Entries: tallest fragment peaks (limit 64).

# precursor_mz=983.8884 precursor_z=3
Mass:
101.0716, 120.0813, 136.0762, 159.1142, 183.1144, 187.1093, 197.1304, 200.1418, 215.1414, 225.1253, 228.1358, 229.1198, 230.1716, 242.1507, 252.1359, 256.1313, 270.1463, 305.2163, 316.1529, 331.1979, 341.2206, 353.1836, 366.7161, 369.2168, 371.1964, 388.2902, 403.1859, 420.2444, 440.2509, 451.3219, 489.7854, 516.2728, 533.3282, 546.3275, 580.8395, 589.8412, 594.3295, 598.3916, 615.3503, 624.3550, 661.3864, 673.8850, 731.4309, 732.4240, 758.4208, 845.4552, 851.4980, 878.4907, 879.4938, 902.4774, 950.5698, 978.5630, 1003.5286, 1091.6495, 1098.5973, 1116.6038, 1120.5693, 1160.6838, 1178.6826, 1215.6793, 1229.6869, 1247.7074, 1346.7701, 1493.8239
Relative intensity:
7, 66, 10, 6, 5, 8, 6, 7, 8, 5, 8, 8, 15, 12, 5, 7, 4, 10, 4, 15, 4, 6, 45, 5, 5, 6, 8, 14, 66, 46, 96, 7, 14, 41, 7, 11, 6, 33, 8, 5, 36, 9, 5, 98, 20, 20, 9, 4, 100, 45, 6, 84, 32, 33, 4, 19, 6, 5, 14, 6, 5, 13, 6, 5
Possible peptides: {"[+304.2071]-DLQAFVLSSVELQVLTGSC[+57.0215]FK[+304.2071]": 0.99}
Formula: C121[13C]14H219N27[15N]4O39S
Calculated mass: 2948.6178 Da
Error: +8.7 ppm
Cleavages seen: 17 of 20
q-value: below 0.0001
Protein match: Active breakpoint cluster region-related protein (Abr, Q5SSL4)
Protein positions: 461-481
Order taken from the database: S9-E11, L12-Q13
Peak annotations: [(101.0716, "immonium Q"), (120.0813, "immonium F"), (159.1142, "internal SV-CO"), (187.1093, "internal SV"), (197.1304, "internal LT-H2O"), (200.1418, "internal QV-CO"), (215.1414, "internal LT"), (228.1358, "internal QV"), (229.1198, "internal VE"), (242.1507, "internal LQ"), (305.2163, "whole tag"), (316.1529, "internal SVE"), (341.2206, "internal LQV"), (353.1836, "internal ELQ-H2O"), (371.1964, "internal ELQ"), (403.1859, "internal SSVE"), (420.2444, "b1"), (451.3219, "y1"), (533.3282, "b2"), (598.3916, "y2"), (661.3864, "b3"), (732.4240, "b4"), (758.4208, "y3"), (845.4552, "y4"), (851.4980, "a5"), (879.4938, "b5"), (902.4774, "y5"), (950.5698, "a6"), (978.5630, "b6"), (1003.5286, "y6"), (1091.6495, "b7"), (1098.5973, "y7-H2O"), (1116.6038, "y7"), (1178.6826, "b8"), (1215.6793, "y8"), (1247.7074, "b9-H2O"), (1346.7701, "b10-H2O"), (1493.8239, "b11")]

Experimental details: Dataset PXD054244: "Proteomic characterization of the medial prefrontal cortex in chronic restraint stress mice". Taxon: Mus musculus. The sample was digested using trypsin. Run on Orbitrap Fusion Lumos.